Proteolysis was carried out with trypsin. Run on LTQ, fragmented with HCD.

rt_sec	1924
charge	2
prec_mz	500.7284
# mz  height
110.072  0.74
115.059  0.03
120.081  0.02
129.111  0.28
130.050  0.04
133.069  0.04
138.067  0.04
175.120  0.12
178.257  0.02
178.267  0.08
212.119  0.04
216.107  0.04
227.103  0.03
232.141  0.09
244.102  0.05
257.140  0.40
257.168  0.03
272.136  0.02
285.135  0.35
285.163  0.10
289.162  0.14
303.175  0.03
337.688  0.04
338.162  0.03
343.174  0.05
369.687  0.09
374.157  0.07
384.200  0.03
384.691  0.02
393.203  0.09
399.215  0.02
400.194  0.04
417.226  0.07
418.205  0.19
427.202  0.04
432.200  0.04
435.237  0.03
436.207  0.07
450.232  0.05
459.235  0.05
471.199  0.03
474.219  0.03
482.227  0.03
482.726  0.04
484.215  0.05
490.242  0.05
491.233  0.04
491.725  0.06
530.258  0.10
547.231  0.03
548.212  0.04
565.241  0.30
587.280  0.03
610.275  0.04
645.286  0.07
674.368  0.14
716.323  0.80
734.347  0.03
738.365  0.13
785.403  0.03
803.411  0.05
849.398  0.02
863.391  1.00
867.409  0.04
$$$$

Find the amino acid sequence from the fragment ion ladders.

Since the precursor at m/z 500.7284 has charge 2+, its neutral mass is 999.442 Da.

The y ions, taken from the C-terminus, build up from water plus a proton (19.018):
y ion 374.157: +355.139 = an unread stretch
y ion 530.258: +156.101 = R
y ion 645.286: +115.028 = D
y ion 716.323: +71.037 = A
y ion 863.391: +147.068 = F
From the last y ion to the intact peptide (MH+): 137.06 = H

b ladder as read from the N-terminus, with a proton (1.007) as the base:
b2 285.135: +284.128 = a gap that may be F + H (this step gives no order)
b ion 471.199: +186.064 = a gap that may be W, or A + D, or E + G (this step gives no order)

So far the sequence reads HFADR[355.139 Da], with masses in place of the unread parts.

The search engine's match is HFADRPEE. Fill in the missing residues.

355.139 Da is PEE, whose residues add up to 355.138.
The whole peptide comes to 999.441 Da, against 999.442 measured.

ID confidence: 0.99
Identified fragments:
* 863.39 = y7
* 716.32 = y6
* 110.07 = immonium H
* 257.14 = a2
* 285.14 = b2
* 530.26 = y4
* 645.29 = y5
* 374.16 = y3
* 491.73 = precursor-H2O(2+)
* 343.17 = int ADR
* 490.24 = int FADR
* 432.20 = y7(2+)
* 610.28 = b5-NH3
* 427.20 = b7(2+)
* 130.05 = y1-H2O
* 338.16 = b3-H2O
* 227.10 = int PE
* 471.20 = b4
* 272.14 = int DR
* 120.08 = immonium F